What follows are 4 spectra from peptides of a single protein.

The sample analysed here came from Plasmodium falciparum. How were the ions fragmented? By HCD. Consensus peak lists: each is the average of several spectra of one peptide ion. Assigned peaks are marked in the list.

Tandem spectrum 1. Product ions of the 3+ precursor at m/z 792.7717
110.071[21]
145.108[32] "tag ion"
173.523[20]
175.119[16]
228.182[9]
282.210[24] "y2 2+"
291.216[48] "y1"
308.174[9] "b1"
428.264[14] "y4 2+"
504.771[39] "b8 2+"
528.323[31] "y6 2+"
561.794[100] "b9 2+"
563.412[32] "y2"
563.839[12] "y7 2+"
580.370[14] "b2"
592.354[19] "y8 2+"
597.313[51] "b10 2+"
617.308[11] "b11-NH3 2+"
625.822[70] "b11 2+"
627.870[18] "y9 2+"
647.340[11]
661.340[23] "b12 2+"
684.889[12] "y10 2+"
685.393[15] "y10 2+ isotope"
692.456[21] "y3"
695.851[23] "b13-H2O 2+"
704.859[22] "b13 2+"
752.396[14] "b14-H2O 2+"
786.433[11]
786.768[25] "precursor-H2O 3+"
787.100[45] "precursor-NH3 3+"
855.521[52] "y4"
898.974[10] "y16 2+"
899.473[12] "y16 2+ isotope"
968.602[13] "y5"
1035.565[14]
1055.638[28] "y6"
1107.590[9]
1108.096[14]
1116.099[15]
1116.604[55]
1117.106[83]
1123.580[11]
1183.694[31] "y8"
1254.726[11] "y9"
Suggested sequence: (itraq4)-YK(itraq4)GGAGGENAGASLYEK(itraq4)K(itraq4) - secure

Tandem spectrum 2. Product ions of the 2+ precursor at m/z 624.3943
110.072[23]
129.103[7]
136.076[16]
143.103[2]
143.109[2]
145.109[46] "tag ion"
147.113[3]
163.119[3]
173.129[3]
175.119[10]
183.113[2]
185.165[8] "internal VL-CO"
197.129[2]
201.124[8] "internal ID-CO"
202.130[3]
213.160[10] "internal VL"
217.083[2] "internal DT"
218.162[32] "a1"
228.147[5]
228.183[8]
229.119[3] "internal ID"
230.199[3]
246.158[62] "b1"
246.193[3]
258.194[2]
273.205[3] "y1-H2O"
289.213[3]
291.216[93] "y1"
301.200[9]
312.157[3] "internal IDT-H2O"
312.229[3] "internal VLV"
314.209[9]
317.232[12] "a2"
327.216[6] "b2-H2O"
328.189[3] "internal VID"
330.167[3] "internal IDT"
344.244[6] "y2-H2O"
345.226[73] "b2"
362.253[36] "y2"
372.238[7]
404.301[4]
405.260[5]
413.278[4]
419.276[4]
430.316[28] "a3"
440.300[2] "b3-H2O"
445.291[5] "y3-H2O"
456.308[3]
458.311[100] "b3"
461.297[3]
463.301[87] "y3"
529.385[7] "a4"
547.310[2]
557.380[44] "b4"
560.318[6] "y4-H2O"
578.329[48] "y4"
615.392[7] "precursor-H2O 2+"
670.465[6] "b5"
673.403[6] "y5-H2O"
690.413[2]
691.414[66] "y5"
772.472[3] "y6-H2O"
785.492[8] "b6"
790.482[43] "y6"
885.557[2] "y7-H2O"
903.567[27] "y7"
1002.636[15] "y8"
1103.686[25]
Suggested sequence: (itraq4)-TVLVIDTAK(itraq4) - secure

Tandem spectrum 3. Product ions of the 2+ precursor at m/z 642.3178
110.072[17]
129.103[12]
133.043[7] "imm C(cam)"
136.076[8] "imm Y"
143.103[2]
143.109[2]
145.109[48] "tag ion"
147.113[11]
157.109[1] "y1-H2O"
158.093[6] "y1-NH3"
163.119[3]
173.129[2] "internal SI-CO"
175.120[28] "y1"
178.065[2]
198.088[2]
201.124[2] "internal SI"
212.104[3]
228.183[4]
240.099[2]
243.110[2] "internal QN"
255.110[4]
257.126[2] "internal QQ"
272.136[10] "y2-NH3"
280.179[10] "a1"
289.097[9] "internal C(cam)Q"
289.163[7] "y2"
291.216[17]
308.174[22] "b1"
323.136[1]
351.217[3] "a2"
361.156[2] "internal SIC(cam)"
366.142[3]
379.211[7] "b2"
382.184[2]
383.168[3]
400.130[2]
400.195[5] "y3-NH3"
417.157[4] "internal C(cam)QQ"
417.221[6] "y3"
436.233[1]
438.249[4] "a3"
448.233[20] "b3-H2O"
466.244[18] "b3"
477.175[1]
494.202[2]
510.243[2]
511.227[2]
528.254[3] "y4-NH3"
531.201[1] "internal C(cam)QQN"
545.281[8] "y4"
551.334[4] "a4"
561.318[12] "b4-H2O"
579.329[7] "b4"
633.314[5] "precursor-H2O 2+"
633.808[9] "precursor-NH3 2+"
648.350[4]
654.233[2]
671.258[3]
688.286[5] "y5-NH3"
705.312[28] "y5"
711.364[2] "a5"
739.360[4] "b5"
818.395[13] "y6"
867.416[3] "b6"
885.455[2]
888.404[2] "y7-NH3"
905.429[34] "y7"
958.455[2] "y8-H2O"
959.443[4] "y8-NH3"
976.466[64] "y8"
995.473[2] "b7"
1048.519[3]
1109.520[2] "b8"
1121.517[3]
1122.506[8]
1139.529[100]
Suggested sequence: (itraq4)-YASIC(cam)QQNR - secure

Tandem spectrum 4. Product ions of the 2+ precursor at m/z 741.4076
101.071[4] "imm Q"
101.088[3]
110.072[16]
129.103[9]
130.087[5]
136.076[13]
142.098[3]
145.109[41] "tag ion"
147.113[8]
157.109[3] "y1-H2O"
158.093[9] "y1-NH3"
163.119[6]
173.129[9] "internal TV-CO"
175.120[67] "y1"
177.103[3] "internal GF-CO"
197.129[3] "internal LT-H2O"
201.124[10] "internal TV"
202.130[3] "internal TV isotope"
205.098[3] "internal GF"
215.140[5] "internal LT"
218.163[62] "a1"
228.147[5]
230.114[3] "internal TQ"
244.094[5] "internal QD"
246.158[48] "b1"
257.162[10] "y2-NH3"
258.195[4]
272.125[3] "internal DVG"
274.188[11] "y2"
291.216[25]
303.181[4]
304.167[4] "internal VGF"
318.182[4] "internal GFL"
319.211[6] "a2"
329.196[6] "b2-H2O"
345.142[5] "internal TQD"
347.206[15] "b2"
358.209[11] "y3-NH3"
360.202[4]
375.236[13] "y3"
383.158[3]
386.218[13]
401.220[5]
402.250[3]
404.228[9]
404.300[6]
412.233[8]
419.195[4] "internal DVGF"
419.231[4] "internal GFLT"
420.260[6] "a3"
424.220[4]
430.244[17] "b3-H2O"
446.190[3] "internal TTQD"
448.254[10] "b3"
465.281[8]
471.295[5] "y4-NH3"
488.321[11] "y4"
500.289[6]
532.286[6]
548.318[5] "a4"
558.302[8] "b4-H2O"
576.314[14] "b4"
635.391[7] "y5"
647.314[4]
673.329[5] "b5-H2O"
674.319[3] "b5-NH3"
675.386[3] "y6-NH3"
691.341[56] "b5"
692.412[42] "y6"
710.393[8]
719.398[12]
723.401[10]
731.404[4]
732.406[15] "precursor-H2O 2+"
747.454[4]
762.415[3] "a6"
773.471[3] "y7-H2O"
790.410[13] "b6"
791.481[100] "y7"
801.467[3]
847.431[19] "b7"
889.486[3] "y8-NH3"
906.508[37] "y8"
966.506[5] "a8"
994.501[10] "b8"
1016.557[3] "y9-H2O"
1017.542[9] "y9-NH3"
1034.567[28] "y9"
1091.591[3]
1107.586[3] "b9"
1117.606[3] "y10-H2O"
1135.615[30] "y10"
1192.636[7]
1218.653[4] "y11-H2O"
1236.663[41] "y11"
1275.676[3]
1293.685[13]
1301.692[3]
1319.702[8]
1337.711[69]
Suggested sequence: (itraq4)-TTTQDVGFLTVR - secure

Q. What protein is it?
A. Fructose-bisphosphate aldolase (FBPA, Q7KQL9).

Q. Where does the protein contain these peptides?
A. TVLVIDTAK (155-163), YASICQQNR (181-189), TTTQDVGFLTVR (251-262), YKGGAGGENAGASLYEKK (349-366).

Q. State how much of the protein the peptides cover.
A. Coverage = 48/369 residues = 13%.